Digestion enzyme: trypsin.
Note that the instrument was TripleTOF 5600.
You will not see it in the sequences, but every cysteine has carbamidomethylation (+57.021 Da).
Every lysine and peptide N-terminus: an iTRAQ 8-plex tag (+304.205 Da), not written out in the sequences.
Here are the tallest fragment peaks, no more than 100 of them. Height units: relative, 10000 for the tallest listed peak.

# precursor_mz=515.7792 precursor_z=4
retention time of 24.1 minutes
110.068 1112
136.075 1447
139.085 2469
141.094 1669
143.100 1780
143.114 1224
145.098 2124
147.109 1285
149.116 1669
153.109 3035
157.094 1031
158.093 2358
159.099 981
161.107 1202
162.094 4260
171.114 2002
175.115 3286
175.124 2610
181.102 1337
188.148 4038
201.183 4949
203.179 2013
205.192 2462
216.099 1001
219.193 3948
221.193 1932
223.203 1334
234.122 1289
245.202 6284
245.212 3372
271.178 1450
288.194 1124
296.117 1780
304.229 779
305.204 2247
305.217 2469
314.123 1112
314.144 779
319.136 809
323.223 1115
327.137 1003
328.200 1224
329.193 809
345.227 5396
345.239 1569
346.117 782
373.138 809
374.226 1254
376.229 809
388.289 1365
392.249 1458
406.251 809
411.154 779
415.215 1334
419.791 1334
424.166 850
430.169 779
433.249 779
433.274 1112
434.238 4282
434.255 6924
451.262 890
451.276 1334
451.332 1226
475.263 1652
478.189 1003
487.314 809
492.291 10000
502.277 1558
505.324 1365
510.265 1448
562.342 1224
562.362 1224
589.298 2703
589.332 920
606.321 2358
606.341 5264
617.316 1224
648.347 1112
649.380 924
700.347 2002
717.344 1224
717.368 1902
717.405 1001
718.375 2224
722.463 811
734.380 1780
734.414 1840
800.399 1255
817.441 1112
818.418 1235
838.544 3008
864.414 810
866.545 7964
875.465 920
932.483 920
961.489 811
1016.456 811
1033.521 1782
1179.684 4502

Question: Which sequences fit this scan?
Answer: EKPTDM[Oxidation]QNFGLR
Chance of being right: 0.99

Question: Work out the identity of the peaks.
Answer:
  158.093 y1-NH3+
  271.178 y2-NH3+
  328.200 y3-NH3+
  345.227 y3+
  434.255 b1+
  475.263 y4-NH3+
  492.291 y4+
  589.298 y5-NH3+
  606.341 y5+
  717.368 y6-NH3+
  734.380 y6+
  838.544 a2+
  864.414 y7-NH3+
  866.545 b2+
  1179.684 b5+

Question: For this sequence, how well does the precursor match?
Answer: -5.1 ppm, based on a calculated m/z of 515.7818.